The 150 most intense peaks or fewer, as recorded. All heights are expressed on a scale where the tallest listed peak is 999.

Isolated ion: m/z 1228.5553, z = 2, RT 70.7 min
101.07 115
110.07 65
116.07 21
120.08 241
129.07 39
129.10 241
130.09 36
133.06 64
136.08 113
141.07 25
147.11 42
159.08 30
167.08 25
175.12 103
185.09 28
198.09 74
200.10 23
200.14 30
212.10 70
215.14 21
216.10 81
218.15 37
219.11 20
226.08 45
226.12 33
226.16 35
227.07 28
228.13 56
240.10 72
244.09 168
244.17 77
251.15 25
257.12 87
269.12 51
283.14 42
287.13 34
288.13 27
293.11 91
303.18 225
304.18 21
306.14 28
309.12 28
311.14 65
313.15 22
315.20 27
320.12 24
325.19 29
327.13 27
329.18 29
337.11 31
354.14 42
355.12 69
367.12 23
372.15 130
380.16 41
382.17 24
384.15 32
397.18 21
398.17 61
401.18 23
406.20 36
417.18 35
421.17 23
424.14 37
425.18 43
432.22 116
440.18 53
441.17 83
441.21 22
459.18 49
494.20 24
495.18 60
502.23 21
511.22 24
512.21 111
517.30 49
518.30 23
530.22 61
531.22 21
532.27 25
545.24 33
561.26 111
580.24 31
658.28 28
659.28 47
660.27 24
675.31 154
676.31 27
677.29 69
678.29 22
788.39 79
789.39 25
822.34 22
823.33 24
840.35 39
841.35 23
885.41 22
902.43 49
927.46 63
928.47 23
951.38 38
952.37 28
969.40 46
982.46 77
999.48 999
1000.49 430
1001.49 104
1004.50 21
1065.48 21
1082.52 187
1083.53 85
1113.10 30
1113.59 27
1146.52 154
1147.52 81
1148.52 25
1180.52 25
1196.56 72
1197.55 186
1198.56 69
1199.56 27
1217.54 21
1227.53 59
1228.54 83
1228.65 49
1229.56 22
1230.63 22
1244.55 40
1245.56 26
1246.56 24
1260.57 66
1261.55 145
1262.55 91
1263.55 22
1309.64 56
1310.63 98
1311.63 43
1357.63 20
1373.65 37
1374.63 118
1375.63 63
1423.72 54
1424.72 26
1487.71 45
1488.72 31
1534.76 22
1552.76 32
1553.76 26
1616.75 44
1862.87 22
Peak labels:
y1 +R	175.12
y2 +Q	303.18
y3 +E	432.22
y4 +E	561.26
y5 +N	675.31
y6 +L	788.39
y7 +N	902.43
y8 +P	999.48
y9 +M[Oxidation]	1146.52
y10 +N[Deamidated]	1261.55
y11 +L	1374.63
y12 +I	1487.71
y13 +E	1616.75
b2 +DQ	244.09
b3 +Q	372.15
b4 +S	459.18
b5 +A	530.22
b6 +F	677.29
b7 +Y	840.35
b8 +E	969.40
y5-NH3	658.28
y7-NH3	885.41
y8-NH3	982.46
y9-CH4SO	1082.52
y10-CH4SO	1197.55
y11-CH4SO	1310.63
y12-CH4SO	1423.72
y13-CH4SO	1552.76
b2-H2O	226.08
b2-NH3	227.07
b3-H2O	354.14
b3-NH3	355.12
b4-H2O	441.17
b5-H2O	512.21
b6-H2O	659.28
b7-H2O	822.34
b7-NH3	823.33
b8-H2O	951.38
a2	216.10
a5	502.23
int. SA-H2O	141.07
int. SA	159.08
int. NL-CO	200.14
int. PN	212.10
int. AF	219.11
int. NL	228.13
int. QQ	257.12
int. QSA-H2O	269.12
int. FY-CO	283.14
int. QSA	287.13
int. SAF-H2O	288.13
int. YE	293.11
int. SAF	306.14
int. FY	311.14
int. PNL	325.19
int. AFY	382.17
int. YEI	406.20
int. FYE	440.18
int. AFYE	511.22
imm(Q)	101.07
imm(F)	120.08
imm(Y)	136.08
y2+i	304.18
b5+i	531.22
y5+i	676.31
b6+i	678.29
y6+i	789.39
b7+i	841.35
y8+i	1000.49
y8+2i	1001.49
y9-CH4SO+i	1083.53
y9+i	1147.52
y9+2i	1148.52
y10-CH4SO+i	1198.56
y10-CH4SO+2i	1199.56
y10+i	1262.55
y10+2i	1263.55
y11-CH4SO+i	1311.63
y11+i	1375.63
y12-CH4SO+i	1424.72
y12+i	1488.72
y13-CH4SO+i	1553.76
Possible identities: {"DQQSAFYEILN[Deamidated]M[Oxidation]PNLNEEQR": 0.98}
Intensity explained: 72%
Bond coverage: 18 of 19
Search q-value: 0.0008
From protein: Immunoglobulin G-binding protein A (spa, P38507)
Position in protein: 103-122
Measured neutral mass: 2455.096 Da

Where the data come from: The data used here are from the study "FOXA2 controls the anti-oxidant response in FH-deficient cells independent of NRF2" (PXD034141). Species sampled: Mus musculus. Experimental condition: strain: Fh1-/- clone 1 cell line; material: cells; genotype: Fh1 knockout; treatment: normal IgG pull-down; time: 48 hours culture; extract: RIME immunoprecipitation, on-bead tryptic digest. The protease here was trypsin. Precursors were fragmented using HCD; instrument: Q Exactive HF.